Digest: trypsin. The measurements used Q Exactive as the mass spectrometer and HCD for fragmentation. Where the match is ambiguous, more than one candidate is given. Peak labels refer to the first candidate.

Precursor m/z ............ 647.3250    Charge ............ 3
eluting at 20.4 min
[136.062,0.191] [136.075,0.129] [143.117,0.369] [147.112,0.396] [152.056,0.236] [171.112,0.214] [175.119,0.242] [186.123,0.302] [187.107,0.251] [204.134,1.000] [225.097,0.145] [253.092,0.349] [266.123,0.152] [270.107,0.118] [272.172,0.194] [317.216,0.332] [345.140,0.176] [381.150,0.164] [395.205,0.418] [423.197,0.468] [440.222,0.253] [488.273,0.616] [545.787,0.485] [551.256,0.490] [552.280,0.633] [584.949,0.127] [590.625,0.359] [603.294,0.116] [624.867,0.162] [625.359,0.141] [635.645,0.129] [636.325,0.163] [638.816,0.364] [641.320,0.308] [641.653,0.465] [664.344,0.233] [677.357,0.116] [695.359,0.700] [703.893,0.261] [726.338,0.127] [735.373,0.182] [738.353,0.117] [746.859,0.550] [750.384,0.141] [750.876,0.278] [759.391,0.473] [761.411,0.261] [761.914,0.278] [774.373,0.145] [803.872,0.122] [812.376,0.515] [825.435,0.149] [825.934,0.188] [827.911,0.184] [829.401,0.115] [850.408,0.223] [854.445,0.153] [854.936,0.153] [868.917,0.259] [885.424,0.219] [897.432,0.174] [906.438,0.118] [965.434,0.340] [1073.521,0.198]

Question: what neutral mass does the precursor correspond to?
1938.953 Da, calculated as (m/z − 1.00728) × 3.

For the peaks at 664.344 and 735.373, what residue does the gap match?
The step is 71.029; alanine (A) has residue mass 71.037 and matches it.

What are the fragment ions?
143.117,a2
147.112,y1
171.112,b2
186.123,y2-H2O
187.107,y2-NH3
204.134,y2
225.097,internal DH-CO
253.092,internal DH
266.123,internal HQ
317.216,y3
381.150,internal DHQ
395.205,a4
423.197,b4
488.273,y9²⁺
545.787,y10²⁺
551.256,b5
552.280,y15³⁺
590.625,y16³⁺
603.294,y11²⁺
638.816,y12²⁺
641.320,p-H2O³⁺
641.653,p-NH3³⁺
664.344,b6
677.357,y6
695.359,y13²⁺
735.373,b7
738.353,b14-NH3²⁺
746.859,b14²⁺
750.384,y14-H2O²⁺
750.876,y14-NH3²⁺
759.391,y14²⁺
803.872,b15-NH3²⁺
812.376,b15²⁺
827.911,y15²⁺
850.408,b8
868.917,b16²⁺
885.424,y16²⁺
897.432,b17²⁺
965.434,b9
1073.521,y10-NH3

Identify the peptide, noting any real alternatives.
GLDHQLADDAARTQMLGK (firm, 99%)